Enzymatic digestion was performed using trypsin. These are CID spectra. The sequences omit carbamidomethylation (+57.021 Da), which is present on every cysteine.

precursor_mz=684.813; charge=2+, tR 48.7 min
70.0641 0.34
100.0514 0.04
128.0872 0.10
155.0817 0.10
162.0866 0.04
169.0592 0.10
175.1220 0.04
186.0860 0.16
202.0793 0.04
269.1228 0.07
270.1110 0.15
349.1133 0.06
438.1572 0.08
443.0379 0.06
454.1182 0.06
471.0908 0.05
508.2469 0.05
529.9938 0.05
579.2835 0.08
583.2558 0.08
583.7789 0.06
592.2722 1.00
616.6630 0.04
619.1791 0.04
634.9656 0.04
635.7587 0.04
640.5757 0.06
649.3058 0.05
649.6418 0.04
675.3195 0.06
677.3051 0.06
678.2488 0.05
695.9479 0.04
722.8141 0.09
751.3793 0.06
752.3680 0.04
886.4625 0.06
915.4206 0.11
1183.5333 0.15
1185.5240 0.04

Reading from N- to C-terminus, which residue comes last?
R = arginine.

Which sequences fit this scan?
ANPGDYTAAFADR
Probability: 0.99

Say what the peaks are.
175.1220: y1
508.2469: y4
579.2835: y5
751.3793: y7
1183.5333: y11
592.2722: y11^2+
649.3058: y12^2+
186.0860: b2
583.2558: y11-H2O^2+
169.0592: b2-NH3
438.1572: b5-NH3
155.0817: int. PG
269.1228: int. NPG
70.0641: immonium P

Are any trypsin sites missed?
It has none.

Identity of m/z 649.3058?
Ion: y12^2+. m/z: 649.3058. Corresponds to the last 12 residues (NPGDYTAAFADR), charge 2+.